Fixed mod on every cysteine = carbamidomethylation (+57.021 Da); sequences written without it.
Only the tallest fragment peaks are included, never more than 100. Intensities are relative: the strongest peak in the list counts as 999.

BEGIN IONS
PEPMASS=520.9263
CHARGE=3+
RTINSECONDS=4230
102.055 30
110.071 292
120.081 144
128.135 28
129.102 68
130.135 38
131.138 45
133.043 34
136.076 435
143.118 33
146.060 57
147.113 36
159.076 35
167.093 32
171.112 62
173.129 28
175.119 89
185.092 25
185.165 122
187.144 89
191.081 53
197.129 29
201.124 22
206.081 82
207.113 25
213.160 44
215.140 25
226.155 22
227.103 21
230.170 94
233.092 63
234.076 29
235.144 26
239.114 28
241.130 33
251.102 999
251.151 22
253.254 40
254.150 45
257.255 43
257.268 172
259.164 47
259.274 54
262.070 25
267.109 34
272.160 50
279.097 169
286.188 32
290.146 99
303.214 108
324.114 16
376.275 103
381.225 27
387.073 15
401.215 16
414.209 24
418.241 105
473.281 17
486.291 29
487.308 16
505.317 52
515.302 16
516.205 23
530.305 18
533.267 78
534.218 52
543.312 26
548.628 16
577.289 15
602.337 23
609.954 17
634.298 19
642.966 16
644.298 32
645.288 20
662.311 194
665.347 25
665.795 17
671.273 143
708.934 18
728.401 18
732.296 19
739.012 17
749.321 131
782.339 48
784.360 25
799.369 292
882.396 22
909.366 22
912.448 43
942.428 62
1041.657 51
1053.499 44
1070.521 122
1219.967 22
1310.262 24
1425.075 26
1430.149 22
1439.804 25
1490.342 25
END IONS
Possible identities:
1. DYVIGTLHEDDRK	99%
Formula: C67H105N19O24
Calculated monoisotopic mass: 1559.7580 Da
Mass error: -0.6 ppm
Intensity explained: 58%
From protein: Cytochrome b5 (MGAL_10B048882, A0A8B6BJ68)
Location: 71-83
Taxon: Mytilus galloprovincialis
Residues whose order the peaks leave open: D1-Y2, V3-I4, G5-T6
Peak labels: a2 (251.102), Imm-Y (136.076), Imm-H (110.071), y6 (799.369), y5 (662.311), b2 (279.097), internal VI-CO (185.165), y9 (1070.521), y2 (303.214), y3 (418.241), internal TL-CO (187.144), y4 (533.267), y1-H2O (129.102), internal IG (171.112), internal IGT (272.160), y6-NH3 (782.339), internal IGT-H2O (254.150), y9-NH3 (1053.499), internal VI (213.160), y7 (912.448), y1 (147.113), internal GT (159.076), internal HE (267.109), internal IG-CO (143.118), y5-H2O (644.298), y2-NH3 (286.188), Imm-E (102.055), internal TL-H2O (197.129), internal HE-CO (239.114), internal TL (215.140), internal EDDR (516.205), internal LH (251.151), y5-NH3 (645.288), y3-NH3 (401.215)

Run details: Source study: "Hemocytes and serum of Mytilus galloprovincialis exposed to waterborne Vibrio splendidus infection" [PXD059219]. Sample: Mytilus galloprovincialis. The sample: run type: fraction series; material: hemocytes; tmt mix: 5 control and 5 Vibrio splendidus infected pools; fraction: high pH fraction 1. Cleavage enzyme: trypsin. Measurements were performed with LTQ Orbitrap Elite as the instrument.